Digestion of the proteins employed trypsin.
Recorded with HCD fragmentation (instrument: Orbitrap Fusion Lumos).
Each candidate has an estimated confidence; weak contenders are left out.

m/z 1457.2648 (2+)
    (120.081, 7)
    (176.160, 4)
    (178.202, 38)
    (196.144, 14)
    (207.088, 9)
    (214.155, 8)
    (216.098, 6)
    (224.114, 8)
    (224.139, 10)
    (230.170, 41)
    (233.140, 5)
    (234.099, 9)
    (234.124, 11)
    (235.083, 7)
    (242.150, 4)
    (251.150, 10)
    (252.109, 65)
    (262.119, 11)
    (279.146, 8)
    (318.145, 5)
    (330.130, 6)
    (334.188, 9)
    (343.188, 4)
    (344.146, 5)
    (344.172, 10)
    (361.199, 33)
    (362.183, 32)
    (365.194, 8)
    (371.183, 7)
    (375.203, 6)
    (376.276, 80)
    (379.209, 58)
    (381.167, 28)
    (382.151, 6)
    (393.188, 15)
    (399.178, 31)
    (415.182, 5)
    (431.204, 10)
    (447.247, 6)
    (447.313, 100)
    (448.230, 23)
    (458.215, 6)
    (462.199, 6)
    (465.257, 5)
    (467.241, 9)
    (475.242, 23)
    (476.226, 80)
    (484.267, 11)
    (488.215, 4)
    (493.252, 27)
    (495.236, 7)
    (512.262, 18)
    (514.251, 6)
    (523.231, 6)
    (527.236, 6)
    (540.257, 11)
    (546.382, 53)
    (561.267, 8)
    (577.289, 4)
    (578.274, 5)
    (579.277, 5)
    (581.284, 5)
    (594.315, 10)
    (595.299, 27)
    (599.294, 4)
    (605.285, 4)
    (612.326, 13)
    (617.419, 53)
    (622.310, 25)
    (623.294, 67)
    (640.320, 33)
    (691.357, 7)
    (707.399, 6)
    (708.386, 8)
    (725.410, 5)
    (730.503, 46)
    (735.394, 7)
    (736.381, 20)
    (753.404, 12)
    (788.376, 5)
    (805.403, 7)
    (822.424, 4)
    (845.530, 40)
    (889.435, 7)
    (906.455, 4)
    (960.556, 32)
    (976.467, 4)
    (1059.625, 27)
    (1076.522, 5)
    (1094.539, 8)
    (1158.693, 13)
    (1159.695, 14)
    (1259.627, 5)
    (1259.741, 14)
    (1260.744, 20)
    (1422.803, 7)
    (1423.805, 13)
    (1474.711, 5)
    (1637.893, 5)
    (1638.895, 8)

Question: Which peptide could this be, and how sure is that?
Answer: QIHNFISTSTFSQYTVVDDIAVAK[TMT6plex]
Certainty: almost certain, 99%

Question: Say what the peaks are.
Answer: 376.28 y1, 447.31 y2, 546.38 y3, 617.42 y4, 730.50 y5, 845.53 y6, 960.56 y7, 1059.63 y8, 1158.69 y9, 1259.74 y10, 1422.80 y11, 1637.89 y13, 242.15 b2, 379.21 b3, 493.25 b4, 640.32 b5, 753.40 b6, 224.14 b2-H2O, 361.20 b3-H2O, 362.18 b3-NH3, 475.24 b4-H2O, 476.23 b4-NH3, 622.31 b5-H2O, 623.29 b5-NH3, 735.39 b6-H2O, 736.38 b6-NH3, 822.42 b7-H2O, 214.16 a2, 465.26 a4, 612.33 a5, 725.41 a6, 216.10 internal SQ, 224.11 internal HN-CO, 234.12 internal NF-CO, 251.15 internal IH, 252.11 internal HN, 262.12 internal NF, 330.13 internal VDD, 344.15 internal DDI, 365.19 internal IHN, 375.20 internal NFI, 399.18 internal HNF, 415.18 internal DDIA, 512.26 internal IHNF, 120.08 Imm-F, 230.17 whole tag, 1159.70 y9 iso1, 1260.74 y10 iso1, 1638.90 y13 iso1

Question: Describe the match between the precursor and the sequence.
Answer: Theoretical m/z 1457.2634; mass error +0.9 ppm.

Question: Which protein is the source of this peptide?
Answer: Alcohol dehydrogenase 1 (Adh1, P00329), residues 137 to 160.